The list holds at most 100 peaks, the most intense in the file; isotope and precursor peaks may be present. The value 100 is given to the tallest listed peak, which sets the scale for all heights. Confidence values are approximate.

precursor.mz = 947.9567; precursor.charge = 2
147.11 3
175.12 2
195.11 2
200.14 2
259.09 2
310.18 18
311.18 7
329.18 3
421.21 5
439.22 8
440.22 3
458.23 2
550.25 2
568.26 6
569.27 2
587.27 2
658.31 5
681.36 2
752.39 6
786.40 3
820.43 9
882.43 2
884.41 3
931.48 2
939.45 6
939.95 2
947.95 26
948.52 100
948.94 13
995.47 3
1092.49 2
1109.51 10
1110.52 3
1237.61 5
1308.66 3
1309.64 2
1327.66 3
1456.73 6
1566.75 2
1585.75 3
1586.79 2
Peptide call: KAEEEAKNNEALEEYK - firm, 99%
PTMs: none
Formula: C80H127N21O32
Precursor mass error: +1.7 ppm
Intensity explained: 53%
Backbone bonds with an ion: 13 of 15
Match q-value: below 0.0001
Peaks accounted for:
* 147.11 = y1
* 310.18 = y2
* 439.22 = y3
* 568.26 = y4
* 681.36 = y5
* 752.39 = y6
* 995.47 = y8
* 1109.51 = y9
* 1237.61 = y10
* 1308.66 = y11
* 1566.75 = y13
* 200.14 = b2
* 329.18 = b3
* 458.23 = b4
* 587.27 = b5
* 658.31 = b6
* 786.40 = b7
* 1327.66 = b12
* 1456.73 = b13
* 1585.75 = b14
* 421.21 = y3-H2O
* 550.25 = y4-H2O
* 1092.49 = y9-NH3
* 882.43 = b8-H2O
* 1309.64 = b12-H2O
* 939.45 = parent-NH3^2
* 947.95 = parent^2
* 259.09 = EE internal
* 311.18 = y2 isotope
* 569.27 = y4 isotope
* 939.95 = parent-NH3^2 isotope

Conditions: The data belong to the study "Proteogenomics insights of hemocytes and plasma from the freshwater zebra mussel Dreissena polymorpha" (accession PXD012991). Sample: Dreissena polymorpha. Protein digestion was performed with trypsin. MS instrument: Q Exactive.